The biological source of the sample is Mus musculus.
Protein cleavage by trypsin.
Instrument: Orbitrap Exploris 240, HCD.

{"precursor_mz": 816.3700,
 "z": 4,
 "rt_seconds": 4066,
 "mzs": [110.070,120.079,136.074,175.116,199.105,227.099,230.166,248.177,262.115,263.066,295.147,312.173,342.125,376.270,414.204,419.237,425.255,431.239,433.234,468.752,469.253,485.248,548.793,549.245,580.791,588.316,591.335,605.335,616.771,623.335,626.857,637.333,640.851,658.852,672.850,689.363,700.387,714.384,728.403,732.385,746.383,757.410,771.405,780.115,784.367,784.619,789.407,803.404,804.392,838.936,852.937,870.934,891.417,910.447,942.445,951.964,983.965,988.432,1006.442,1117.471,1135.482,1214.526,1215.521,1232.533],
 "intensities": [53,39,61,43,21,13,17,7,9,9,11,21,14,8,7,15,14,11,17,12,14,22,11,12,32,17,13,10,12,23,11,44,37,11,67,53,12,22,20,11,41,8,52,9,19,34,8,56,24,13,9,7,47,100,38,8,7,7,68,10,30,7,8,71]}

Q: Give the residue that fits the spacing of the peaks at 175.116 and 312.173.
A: The two peaks differ by 137.057; this matches histidine (H), residue mass 137.059.

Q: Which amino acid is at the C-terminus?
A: Arginine (R).

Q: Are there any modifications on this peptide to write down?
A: Affirmative: a TMT 6/10/11-plex tag on the N-terminus, oxidation on M2 and oxidation on M15.

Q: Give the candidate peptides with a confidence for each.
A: (+229.16)-GM(+15.99)DIERVNIAFNYDM(+15.99)PEDSDTYLHR (0.99)

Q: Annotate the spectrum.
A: y1+ 175.12; y2+ 312.17; y3+ 425.26; y4+ 588.32; y5+ 689.36; y6+ 804.39; y7+ 891.42; y8+ 1006.44; y9+ 1135.48; y10+ 1232.53; y10++ 616.77; b3+ 549.25; b8++ 580.79; b9++ 637.33; b10++ 672.85; b11++ 746.38; b12++ 803.40; b14++ 942.45; y2-NH3+ 295.15; y8-H2O+ 988.43; y9-H2O+ 1117.47; y10-H2O+ 1214.53; b3-CH4SO+ 485.25; internal-PE-CO 199.11; internal-PE 227.10; internal-FN 262.12; internal-M(+15.99)D 263.07; internal-PED 342.13; imm(H) 110.07; imm(F) 120.08; imm(Y) 136.07; whole tag 230.17; y10-H2O+ isotope 1215.52

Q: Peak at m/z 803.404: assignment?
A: The annotation at m/z 803.404 is b12++, which stands for the first 12 residues (GMDIERVNIAFN), charge 2+.

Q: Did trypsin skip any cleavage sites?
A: 1 missed: after R6.

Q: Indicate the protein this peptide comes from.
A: Spliceosome RNA helicase Ddx39b (Ddx39b, Q9Z1N5), residues 350 to 374.